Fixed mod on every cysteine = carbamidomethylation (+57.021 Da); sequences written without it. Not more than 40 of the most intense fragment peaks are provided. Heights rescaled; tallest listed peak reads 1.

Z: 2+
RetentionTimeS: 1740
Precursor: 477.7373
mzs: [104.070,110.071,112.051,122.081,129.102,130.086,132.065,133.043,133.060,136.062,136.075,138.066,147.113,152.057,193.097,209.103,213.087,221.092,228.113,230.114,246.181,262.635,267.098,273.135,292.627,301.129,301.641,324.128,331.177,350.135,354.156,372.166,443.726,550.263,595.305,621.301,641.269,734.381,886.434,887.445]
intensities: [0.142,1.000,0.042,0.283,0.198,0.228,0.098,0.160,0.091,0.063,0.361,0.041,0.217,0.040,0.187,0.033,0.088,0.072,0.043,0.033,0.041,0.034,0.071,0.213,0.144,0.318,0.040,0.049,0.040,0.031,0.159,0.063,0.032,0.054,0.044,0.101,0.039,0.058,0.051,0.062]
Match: GYLAGSGW[Oxidation]K
Confidence: more likely than not
Observed mass: 953.460 Da
Peak identities: 147.113 [y_1] | 550.263 [y_5] | 621.301 [y_6] | 734.381 [y_7] | 221.092 [b_2] | 129.102 [y_1-H2O] | 130.086 [y_1-NH3] | 331.177 [y_2-H2O] | 193.097 [a_2] | 136.075 [imm. Y]

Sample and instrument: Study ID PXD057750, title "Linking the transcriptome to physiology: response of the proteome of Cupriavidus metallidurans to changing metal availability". Sample organism: Cupriavidus metallidurans CH34. Conditions of this sample: medium: Tris-buffered mineral salt medium with sodium gluconate. Cleaved with trypsin. Instrument: Orbitrap Exploris 480, HCD.